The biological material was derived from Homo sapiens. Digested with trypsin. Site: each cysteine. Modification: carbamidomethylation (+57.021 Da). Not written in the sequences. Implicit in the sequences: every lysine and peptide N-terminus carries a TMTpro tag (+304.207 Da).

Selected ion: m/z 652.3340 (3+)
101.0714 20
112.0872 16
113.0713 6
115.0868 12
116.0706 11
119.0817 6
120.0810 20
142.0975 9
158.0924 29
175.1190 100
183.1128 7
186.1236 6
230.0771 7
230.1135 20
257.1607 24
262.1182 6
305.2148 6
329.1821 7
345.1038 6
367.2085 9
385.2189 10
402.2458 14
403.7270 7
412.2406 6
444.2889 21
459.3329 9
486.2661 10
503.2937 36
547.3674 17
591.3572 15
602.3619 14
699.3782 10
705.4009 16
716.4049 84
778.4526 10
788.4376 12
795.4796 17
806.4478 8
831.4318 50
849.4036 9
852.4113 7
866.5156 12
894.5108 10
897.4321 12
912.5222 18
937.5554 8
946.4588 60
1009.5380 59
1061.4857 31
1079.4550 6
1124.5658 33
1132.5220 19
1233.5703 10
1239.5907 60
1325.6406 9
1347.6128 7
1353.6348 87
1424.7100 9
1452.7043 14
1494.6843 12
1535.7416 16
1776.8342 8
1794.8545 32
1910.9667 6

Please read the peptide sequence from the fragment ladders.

Precursor m/z = 652.3340, charge = 3+, neutral mass = 1953.980 Da.

From the C-terminus, the y series, with water plus one proton (19.018) as its origin:
y1 175.1190: +156.1012 = R
y3 402.2458: +227.1268 = a gap (could be A + R, or L/I + N, or Q + V, in either order)
y4 503.2937: +101.0479 = T
y5 602.3619: +99.0682 = V
y6 716.4049: +114.0430 = N
y7 831.4318: +115.0269 = D
y8 946.4588: +115.0270 = D
y9 1061.4857: +115.0269 = perhaps D
y10 1132.5220: +71.0363 = A
y11 1233.5703: +101.0483 = T
y12 1347.6128: +114.0425 = N
y13 1494.6843: +147.0715 = F
MH+ minus the last y ion: 460.30 = R with the terminal +304.21

The b-ion series, read from the N-terminus, with a start of 1.007 (one proton):
b? 894.5108: +893.5035 = a gap of unknown composition
b? 1009.5380: +115.0272 = perhaps D
b? 1124.5658: +115.0278 = D
b? 1239.5907: +115.0249 = D
b? 1353.6348: +114.0441 = N
b? 1452.7043: +99.0695 = V

Sequence with mass gaps: RFNTA[115.0272]DDNVT[227.1268]R.

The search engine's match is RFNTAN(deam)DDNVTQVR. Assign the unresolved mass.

115.0272 = N(deam) (calculated 115.027)
227.1268 = QV (calculated 227.127)
Its calculated mass is 1953.983 Da, and the precursor gives 1953.980.

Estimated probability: 99%
Fragment assignments:
* 175.1190 = y1
* 402.2458 = y3
* 503.2937 = y4
* 602.3619 = y5
* 716.4049 = y6
* 831.4318 = y7
* 946.4588 = y8
* 1061.4857 = y9
* 1132.5220 = y10
* 1233.5703 = y11
* 1347.6128 = y12
* 1494.6843 = y13
* 412.2406 = b4 2+
* 894.5108 = b5
* 1009.5380 = b6
* 1124.5658 = b7
* 1239.5907 = b8
* 1353.6348 = b9
* 1452.7043 = b10
* 158.0924 = y1-NH3
* 257.1607 = y2-NH3
* 385.2189 = y3-NH3
* 486.2661 = y4-NH3
* 699.3782 = y6-NH3
* 591.3572 = b2-NH3
* 705.4009 = b3-NH3
* 806.4478 = b4-NH3
* 403.7270 = b4-NH3 2+
* 1535.7416 = b11-H2O
* 866.5156 = a5
* 1325.6406 = a9
* 1424.7100 = a10
* 230.0771 = internal-DN
* 230.1135 = internal-TQ
* 262.1182 = internal-FN
* 329.1821 = internal-VTQ
* 345.1038 = internal-DDN
* 101.0714 = imm(Q)
* 112.0872 = imm(R-NH3)
* 120.0810 = imm(F)
* 305.2148 = tag ion